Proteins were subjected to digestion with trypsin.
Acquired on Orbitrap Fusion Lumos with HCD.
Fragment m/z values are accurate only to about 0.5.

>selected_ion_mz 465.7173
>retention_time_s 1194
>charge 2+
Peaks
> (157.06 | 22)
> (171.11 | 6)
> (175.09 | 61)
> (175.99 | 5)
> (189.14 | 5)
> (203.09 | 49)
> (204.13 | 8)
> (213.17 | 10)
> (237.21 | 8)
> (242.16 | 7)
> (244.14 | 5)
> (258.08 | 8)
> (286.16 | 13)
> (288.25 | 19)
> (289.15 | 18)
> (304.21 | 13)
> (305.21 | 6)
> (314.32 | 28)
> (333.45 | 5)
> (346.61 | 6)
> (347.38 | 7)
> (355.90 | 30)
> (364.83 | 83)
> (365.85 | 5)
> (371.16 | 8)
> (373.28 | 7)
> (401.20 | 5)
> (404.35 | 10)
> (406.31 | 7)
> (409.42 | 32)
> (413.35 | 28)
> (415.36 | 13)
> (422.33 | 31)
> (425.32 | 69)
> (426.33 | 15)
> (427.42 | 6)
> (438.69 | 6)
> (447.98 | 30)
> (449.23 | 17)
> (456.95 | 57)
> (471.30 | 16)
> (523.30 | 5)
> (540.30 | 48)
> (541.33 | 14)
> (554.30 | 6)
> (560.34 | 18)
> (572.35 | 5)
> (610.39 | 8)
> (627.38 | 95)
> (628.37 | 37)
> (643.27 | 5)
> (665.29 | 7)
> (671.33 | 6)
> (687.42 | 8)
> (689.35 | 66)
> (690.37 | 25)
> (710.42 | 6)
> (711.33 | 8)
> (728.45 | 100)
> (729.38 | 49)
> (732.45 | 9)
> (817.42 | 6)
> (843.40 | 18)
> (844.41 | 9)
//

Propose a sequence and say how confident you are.
SDTSDHLR (0.99)

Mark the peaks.
y1-H2O	157.06
a2 or y1	175.09
b2	203.09
b3-H2O	286.16
y2	288.25
b3	304.21
y5 2+	314.32
y6-H2O 2+	355.90
y6 2+	364.83
b4-H2O	373.28
y7-H2O 2+	413.35
y7 2+	422.33
y3	425.32
y3 M+1	426.33
precursor-H2O 2+	456.95
y4-NH3	523.30
y4	540.30
y4 M+1	541.33
y5-NH3	610.39
y5	627.38
y5 M+1	628.37
b6	643.27
y6-H2O	710.42
y6-NH3	711.33
y6	728.45
y6 M+1	729.38
y7	843.40
y7 M+1	844.41

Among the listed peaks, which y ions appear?
y2, y3, y4, y5, y6 and y7.